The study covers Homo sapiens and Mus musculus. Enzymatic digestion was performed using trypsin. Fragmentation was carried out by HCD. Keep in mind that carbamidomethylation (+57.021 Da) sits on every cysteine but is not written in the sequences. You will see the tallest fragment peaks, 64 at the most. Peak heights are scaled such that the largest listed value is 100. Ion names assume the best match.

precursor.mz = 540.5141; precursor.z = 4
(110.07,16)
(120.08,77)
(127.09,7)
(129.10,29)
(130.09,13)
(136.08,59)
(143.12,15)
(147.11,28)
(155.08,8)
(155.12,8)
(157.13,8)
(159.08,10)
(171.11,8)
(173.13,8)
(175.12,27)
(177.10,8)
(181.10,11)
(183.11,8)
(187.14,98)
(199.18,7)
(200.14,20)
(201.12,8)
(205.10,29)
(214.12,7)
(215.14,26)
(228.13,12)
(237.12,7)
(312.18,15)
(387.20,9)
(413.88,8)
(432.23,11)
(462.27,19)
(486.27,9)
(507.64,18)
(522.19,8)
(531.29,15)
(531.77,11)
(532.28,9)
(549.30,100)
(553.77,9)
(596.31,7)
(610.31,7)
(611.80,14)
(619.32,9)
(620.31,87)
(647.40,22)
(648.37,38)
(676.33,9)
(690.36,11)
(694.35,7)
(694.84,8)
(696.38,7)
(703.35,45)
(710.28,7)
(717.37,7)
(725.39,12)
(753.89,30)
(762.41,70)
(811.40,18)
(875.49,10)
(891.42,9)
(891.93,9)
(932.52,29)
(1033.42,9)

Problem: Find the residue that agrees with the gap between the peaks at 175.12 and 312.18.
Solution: The gap amounts to 137.06; the matching residue is histidine (H) at residue mass 137.06.

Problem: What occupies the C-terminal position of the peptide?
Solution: R, that is, arginine.

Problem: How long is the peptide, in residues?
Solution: Number of residues: 18.

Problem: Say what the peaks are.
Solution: 110.07 imm(H), 136.08 imm(Y), 175.12 y1+, 187.14 a2+, 215.14 b2+, 312.18 y2+, 413.88 y10+++, 462.27 int PLPGP, 611.80 y10-NH3++, 620.31 y10++, 710.28 b6+, 717.37 y5+, 725.39 y12++, 753.89 y13++, 811.40 y14++, 891.42 y15++

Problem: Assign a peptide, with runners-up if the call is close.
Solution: TLYCDGPLPGPRDYLEHR
Confidence: 99%

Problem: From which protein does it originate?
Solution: Apical junction component 1 homolog (Ajm1, A2AJA9, Mus musculus), residues 251 to 268.